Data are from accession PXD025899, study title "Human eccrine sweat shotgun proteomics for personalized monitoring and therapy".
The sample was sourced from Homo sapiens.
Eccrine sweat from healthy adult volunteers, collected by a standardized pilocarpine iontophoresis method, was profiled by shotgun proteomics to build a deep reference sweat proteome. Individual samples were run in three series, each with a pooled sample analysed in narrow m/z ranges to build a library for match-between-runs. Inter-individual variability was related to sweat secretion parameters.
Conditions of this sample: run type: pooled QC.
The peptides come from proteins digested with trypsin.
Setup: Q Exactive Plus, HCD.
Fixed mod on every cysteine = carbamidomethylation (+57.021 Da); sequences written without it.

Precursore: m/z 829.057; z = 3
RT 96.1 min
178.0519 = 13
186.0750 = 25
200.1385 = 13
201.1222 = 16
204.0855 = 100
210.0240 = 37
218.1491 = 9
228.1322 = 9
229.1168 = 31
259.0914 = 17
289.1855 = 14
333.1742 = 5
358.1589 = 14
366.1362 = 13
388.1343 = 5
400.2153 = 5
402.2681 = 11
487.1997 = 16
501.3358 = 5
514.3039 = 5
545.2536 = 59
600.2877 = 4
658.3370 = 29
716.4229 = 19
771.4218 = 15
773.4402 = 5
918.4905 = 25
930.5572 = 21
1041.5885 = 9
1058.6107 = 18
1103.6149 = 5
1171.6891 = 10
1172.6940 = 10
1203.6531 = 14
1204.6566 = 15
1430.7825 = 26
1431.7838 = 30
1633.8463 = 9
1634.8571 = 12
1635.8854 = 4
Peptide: N[Glycan:HexNAc2Hex4]ITAIFILPDEGK (prob. 90%)
Modified residues: an N-glycan of composition HexNAc2Hex4 on N1
Chemical formula: C106H173N17O50
Intensity explained: 58%
Bonds covered: 7 of 12
Organism: Homo sapiens
Observed mass: 2484.149 Da
Peak assignments: 204.0855 = oxonium HexNAc, 545.2536 = y5, 1431.7838 = Y0 13C, 658.3370 = y6, 1430.7825 = Y0, 186.0750 = oxonium HexNAc-H2O, 918.4905 = y8, 771.4218 = y7, 1204.6566 = y11 13C, 1203.6531 = y11, 200.1385 = a2, 366.1362 = oxonium HexHexNAc, 1634.8571 = Y1 13C, 228.1322 = b2, 1633.8463 = Y1, 333.1742 = y3, 400.2153 = b4, 773.4402 = b7